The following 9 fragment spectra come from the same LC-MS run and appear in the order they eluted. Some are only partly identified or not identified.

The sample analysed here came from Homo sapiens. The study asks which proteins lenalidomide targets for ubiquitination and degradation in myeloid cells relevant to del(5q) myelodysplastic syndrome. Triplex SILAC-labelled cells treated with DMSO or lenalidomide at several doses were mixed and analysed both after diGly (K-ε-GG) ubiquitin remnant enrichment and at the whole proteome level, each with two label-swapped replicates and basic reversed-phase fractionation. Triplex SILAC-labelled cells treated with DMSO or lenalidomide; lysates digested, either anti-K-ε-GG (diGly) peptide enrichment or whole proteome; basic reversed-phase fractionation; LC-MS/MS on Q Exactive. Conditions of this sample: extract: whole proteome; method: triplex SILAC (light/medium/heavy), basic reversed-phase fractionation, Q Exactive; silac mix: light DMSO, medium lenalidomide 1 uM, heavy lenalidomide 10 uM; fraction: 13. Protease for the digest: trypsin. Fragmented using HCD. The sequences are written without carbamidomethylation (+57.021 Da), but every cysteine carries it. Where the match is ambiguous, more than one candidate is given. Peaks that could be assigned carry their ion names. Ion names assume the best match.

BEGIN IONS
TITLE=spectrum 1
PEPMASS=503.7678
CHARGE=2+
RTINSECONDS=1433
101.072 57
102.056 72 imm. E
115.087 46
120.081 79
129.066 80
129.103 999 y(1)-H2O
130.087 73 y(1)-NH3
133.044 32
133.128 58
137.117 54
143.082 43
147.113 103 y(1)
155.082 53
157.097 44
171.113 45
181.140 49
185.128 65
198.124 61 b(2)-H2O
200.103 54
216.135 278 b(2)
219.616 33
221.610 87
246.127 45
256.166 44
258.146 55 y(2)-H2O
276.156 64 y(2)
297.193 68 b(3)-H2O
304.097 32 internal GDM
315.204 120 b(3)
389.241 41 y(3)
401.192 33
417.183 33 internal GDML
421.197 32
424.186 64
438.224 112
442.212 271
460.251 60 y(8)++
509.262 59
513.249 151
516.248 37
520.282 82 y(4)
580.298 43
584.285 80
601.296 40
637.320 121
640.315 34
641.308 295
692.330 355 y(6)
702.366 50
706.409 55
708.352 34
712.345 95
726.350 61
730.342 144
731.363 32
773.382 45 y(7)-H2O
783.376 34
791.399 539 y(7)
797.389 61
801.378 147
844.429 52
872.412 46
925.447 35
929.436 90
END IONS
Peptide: SKVGDMLEK
Reliability: very high
PTMs: none
Molecular formula: C42H75N11O15S
Neutral mass: 1005.521 Da
Order not shown by the fragments: G4-D5

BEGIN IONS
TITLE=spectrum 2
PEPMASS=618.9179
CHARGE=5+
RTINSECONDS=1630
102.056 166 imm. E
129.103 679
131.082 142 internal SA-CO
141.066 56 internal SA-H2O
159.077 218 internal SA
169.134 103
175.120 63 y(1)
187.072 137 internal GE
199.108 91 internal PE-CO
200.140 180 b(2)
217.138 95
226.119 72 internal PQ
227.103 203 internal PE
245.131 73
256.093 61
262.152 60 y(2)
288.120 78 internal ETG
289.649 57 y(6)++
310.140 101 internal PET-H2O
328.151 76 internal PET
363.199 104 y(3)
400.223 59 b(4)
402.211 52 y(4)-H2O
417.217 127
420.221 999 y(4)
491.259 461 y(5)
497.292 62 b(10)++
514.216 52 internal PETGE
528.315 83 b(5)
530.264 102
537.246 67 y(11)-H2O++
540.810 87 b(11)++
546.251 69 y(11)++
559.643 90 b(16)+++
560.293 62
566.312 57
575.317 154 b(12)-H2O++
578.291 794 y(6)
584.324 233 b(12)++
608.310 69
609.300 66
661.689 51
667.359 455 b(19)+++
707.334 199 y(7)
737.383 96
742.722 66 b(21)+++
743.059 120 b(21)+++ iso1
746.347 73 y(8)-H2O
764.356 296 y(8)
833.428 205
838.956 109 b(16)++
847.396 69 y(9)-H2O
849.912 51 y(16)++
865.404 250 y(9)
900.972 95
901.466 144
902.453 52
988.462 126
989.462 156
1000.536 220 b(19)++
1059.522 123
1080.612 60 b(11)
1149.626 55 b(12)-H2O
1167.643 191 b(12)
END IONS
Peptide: AKAEKPPLSASSPQQRPPEPETGESAGTSR
Reliability: very high
PTMs: none
Molecular formula: C129H212N40O48
Neutral mass: 3089.553 Da
Order not shown by the fragments: A1-K2, A3-E4, P6-A10, P13-Q14, Q15-R16, P17-E19, P20-E21

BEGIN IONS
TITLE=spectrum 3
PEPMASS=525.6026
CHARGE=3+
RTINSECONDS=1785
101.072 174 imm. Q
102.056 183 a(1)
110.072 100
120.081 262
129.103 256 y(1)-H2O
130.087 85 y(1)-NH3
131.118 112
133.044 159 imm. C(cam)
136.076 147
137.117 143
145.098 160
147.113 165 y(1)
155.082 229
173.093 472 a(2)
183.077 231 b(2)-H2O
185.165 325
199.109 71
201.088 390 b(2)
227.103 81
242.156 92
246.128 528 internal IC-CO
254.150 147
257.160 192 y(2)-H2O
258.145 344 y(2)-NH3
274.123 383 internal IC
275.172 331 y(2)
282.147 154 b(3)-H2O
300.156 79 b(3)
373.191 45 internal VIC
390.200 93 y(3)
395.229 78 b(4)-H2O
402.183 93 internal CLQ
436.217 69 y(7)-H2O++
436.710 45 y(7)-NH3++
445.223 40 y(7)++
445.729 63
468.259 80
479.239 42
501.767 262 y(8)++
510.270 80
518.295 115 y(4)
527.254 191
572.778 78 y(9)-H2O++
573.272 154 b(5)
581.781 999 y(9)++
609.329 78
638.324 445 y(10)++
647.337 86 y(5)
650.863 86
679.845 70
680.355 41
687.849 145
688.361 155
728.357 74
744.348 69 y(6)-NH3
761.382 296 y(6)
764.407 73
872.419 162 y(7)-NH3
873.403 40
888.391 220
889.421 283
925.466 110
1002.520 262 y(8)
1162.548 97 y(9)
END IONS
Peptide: EAVICLQNEKDQK
Reliability: very high
PTMs: only the fixed ones
Molecular formula: C65H111N19O24S
Neutral mass: 1573.786 Da
Order not shown by the fragments: E1-A2

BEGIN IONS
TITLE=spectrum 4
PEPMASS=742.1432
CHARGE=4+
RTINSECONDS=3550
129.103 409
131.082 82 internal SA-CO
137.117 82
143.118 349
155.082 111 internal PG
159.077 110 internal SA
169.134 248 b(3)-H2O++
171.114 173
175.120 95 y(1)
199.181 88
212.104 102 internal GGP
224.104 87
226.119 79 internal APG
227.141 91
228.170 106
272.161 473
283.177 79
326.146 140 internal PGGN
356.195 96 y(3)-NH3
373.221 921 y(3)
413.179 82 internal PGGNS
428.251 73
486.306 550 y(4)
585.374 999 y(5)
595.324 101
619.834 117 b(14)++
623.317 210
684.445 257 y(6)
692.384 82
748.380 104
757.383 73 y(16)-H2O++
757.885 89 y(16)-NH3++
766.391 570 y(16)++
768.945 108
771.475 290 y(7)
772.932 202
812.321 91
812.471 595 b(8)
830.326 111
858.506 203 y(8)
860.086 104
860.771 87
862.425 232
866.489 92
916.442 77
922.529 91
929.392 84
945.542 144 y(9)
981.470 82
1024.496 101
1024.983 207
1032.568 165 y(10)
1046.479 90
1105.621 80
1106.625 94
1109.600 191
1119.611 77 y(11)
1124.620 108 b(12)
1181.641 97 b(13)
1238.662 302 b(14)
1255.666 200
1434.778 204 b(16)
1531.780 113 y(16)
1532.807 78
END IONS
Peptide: KLISPAMAPGSAGGPVPGGNSSSSSSVVIPTR
Reliability: high
PTMs: none
Molecular formula: C126H213N37O43S
Neutral mass: 2964.544 Da
Order not shown by the fragments: K1-A8, P9-A12, P15-V16, P17-S21, P30-T31

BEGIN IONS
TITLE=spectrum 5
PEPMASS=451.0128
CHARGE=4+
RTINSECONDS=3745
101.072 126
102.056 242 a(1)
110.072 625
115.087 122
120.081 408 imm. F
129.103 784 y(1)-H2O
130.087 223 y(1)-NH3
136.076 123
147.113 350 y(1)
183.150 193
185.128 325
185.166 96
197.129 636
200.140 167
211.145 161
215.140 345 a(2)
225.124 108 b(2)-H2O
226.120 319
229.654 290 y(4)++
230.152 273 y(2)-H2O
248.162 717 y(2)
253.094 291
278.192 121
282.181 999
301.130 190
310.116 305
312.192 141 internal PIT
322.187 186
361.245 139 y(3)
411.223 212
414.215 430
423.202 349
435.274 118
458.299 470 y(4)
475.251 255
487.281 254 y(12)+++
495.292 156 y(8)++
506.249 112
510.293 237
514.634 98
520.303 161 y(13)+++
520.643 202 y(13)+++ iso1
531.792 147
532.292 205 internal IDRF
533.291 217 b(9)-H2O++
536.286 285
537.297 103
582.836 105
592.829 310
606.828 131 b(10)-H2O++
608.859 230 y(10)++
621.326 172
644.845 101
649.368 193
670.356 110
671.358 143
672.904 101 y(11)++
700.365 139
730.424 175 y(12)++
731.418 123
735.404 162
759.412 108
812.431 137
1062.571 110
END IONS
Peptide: ELVDKNIDRFIPITK
Reliability: very high
PTMs: none
Molecular formula: C82H137N21O24
Neutral mass: 1800.022 Da
Order not shown by the fragments: E1-L2, N6-I7, D8-I11

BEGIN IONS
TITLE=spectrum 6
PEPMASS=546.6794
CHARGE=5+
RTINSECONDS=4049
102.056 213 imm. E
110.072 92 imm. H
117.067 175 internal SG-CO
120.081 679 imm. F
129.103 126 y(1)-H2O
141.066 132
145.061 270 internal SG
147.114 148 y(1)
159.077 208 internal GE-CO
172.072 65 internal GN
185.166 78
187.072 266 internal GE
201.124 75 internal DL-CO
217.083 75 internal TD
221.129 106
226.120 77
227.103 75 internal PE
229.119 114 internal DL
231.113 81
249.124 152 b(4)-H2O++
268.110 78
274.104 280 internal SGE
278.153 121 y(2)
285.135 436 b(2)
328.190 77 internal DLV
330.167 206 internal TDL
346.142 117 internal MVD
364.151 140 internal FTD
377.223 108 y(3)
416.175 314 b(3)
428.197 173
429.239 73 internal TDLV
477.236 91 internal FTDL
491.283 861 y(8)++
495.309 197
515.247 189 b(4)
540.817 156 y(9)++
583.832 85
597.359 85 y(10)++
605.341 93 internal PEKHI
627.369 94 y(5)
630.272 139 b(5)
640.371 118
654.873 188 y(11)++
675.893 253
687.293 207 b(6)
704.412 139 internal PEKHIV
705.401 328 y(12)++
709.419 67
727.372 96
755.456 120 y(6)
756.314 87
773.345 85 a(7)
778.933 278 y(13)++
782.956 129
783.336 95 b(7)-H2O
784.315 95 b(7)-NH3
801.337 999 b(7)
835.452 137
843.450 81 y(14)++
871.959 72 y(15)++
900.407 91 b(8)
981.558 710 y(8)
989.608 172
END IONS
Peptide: FHMVDGNVSGEFTDLVPEKHIVMK
Reliability: very high
PTMs: none
Molecular formula: C122H189N31O36S2
Neutral mass: 2728.361 Da
Order not shown by the fragments: F1-H2, P17-E18, H20-I21

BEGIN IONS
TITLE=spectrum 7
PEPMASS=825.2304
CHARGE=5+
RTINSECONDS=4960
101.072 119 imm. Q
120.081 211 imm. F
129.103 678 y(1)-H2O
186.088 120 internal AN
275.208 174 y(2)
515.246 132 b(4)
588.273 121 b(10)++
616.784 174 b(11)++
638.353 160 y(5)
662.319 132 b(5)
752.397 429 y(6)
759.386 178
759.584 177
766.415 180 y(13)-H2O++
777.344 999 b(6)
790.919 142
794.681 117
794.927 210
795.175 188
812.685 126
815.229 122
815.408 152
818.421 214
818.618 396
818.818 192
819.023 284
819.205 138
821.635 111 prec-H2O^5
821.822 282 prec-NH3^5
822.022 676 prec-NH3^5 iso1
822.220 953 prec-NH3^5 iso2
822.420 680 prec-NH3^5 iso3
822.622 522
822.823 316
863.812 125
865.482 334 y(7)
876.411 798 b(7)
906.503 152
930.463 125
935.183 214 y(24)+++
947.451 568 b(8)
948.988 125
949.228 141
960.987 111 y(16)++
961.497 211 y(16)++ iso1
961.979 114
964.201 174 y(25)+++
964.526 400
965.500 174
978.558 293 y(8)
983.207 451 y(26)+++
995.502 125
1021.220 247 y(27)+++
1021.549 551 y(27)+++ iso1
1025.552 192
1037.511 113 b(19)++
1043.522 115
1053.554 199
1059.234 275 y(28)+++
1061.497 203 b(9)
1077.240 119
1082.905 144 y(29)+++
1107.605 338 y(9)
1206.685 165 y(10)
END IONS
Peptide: KQEEFDVANNGSSQANKLIKEELQSQVELLNSFEKK
Reliability: very high
PTMs: none
Molecular formula: C178H289N49O63
Neutral mass: 4121.116 Da
Order not shown by the fragments: K1-E4, S13-I19, E21-Q26, S32-E34

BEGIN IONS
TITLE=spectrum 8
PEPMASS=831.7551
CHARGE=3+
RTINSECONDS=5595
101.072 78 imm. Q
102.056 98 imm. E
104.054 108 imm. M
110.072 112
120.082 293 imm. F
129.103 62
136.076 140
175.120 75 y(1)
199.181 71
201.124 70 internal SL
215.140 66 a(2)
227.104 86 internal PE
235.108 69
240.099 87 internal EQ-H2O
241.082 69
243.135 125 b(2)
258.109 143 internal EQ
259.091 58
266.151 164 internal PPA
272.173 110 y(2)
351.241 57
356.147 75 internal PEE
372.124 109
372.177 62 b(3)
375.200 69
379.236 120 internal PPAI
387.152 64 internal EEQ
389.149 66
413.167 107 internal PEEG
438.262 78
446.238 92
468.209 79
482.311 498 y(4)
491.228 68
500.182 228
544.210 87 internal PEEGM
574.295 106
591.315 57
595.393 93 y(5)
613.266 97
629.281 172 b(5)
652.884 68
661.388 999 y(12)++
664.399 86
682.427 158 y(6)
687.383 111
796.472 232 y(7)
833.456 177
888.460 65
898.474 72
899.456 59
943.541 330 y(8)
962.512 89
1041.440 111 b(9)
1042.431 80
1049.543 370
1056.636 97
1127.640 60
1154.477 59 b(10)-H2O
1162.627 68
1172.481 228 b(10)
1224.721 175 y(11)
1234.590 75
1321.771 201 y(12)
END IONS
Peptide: IEEEQPEEGMPPAIFNSLPLPR
Reliability: very high
PTMs: none
Molecular formula: C111H173N27O36S
Neutral mass: 2492.243 Da
Order not shown by the fragments: I1-E2, E4-Q5, P6-G9, P12-I14, P19-L20

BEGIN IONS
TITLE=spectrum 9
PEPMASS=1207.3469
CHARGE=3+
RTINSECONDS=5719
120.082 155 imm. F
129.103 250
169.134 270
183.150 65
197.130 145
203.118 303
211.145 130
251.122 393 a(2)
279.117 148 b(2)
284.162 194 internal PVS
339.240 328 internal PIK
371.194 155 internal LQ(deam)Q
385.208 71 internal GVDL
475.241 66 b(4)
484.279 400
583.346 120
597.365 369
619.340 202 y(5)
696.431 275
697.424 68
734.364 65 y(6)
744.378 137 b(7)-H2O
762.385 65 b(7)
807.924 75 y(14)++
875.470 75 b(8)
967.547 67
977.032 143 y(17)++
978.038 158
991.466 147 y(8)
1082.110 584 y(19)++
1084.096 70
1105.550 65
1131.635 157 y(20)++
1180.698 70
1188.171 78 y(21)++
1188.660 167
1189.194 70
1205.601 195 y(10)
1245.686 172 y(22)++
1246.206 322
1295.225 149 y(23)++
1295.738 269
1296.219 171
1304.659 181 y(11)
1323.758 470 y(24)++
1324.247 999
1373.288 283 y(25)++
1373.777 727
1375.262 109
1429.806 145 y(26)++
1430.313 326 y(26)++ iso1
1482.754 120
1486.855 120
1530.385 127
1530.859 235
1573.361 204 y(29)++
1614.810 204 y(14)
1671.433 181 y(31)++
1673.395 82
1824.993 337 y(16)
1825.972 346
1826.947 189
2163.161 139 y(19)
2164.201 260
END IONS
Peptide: FMPVSSLIVGVDLVPIKPLPNVVTLQ(deam)QDITTER
Reliability: low
Alternatives: FMPVSSLIVGVDLVPIKPLPNVVTLQQ(deam)DITTER (low)
Neutral mass: 3619.019 Da